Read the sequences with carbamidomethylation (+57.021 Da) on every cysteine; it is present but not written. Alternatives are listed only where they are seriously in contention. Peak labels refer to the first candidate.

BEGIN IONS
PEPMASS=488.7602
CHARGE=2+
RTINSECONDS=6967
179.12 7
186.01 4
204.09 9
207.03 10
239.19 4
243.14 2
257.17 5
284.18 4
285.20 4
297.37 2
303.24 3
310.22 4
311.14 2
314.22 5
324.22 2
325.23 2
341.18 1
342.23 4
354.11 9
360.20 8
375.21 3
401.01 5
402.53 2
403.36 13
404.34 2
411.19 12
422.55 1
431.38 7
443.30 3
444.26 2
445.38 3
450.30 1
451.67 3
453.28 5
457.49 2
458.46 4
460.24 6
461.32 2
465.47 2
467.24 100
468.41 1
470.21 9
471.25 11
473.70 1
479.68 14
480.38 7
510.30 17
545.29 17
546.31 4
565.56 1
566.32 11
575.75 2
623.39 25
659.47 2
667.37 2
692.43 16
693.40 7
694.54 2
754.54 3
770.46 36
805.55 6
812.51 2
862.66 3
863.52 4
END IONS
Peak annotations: {"a1": 179.12, "b1": 207.03, "y2": 310.22, "b2": 354.11, "y3": 411.19, "b3": 467.24, "b3 iso1": 468.41, "precursor-H2O++": 479.68, "y4": 510.30, "b4": 566.32, "y5": 623.39, "b5": 667.37, "y6": 770.46}
Best match: (carb)-YFLVTYK, 0.90
Modifications: carbamylation on the N-terminus; Calculated mass: 975.5066 Da; Precursor mass error: -0.7 ppm; Backbone bonds with an ion: 5 of 6; Observed mass: 975.506 Da; Residues whose order the peaks leave open: Y6-K7

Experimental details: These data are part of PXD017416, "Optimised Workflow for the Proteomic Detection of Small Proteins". Sample from Bacillus subtilis subsp. subtilis str. 168. Recorded for this sample: strain: 168 trp+; material: cells; extract: Lys-C digest; method: LTQ Orbitrap Elite, CID. Fragmentation technique: CID. Fragment masses are of low resolution, good to about 0.5 m/z.